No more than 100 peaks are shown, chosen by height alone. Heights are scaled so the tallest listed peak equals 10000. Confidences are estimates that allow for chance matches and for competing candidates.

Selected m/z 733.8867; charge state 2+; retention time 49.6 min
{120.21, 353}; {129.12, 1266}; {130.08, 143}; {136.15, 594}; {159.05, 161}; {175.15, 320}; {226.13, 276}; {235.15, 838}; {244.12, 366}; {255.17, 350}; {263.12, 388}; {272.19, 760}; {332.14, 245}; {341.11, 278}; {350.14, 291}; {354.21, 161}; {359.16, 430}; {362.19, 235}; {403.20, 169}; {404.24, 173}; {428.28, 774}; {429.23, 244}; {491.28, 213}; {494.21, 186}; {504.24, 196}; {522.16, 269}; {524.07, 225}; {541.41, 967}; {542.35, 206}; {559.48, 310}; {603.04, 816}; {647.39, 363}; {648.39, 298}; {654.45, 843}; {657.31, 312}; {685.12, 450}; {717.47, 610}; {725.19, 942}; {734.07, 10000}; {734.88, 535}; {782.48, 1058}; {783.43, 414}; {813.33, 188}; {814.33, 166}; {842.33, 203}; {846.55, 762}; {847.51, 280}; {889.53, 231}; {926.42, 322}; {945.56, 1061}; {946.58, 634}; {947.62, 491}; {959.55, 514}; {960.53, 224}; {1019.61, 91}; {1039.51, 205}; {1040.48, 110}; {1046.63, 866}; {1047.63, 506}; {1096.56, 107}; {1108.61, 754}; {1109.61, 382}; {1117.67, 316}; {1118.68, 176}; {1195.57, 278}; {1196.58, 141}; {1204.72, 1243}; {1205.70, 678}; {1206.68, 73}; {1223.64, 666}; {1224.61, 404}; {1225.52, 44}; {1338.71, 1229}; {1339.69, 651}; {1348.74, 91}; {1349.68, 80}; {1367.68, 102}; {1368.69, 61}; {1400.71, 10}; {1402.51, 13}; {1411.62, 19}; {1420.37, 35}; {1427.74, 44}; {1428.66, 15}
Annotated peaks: [(175.15, "y1"), (404.24, "y3"), (1039.51, "y9"), (1223.64, "y11"), (1338.71, "y12"), (244.12, "b2"), (428.28, "b4"), (226.13, "b2-H2O"), (541.41, "y4 or b5"), (725.19, "precursor-H2O^2+"), (429.23, "b4 isotope"), (1040.48, "y9 isotope"), (1224.61, "y11 isotope"), (1339.69, "y12 isotope")]
Peptide: QDLALQDAAHKTR
Confidence: 95%
Other possibilities: none in contention
Elemental formula: C61H103N21O21
Calculated mass: 1465.7637 Da
Precursor mass error: -3.3 ppm
Intensity explained: 17%
Cleavages seen: 5 of 12
Source protein: Disrupted in schizophrenia 1 homolog (Disc1, Q811T9)
Taxon: Mus musculus

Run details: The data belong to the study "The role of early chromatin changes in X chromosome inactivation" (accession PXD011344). Sample organism: Mus musculus. The study examines the order of chromatin and transcription changes during X chromosome loss of activity, induced by doxycycline-driven Xist expression in female mouse embryonic stem cells. To find HDAC3 interaction partners, anti-FLAG immunoprecipitations from endogenously 3xFLAG-tagged HDAC3 cells were compared with untagged parental cells by label-free mass spectrometry, in five replicates each. Experimental condition: strain: TX1072 female embryonic stem cell line or derived clone; material: embryonic stem cell nuclear extract; extract: anti-FLAG immunoprecipitation, on-bead digest. Digestion protease: trypsin. Spectra from Orbitrap Fusion, fragmentation method HCD. Expect fragment mass errors of up to 0.5 m/z.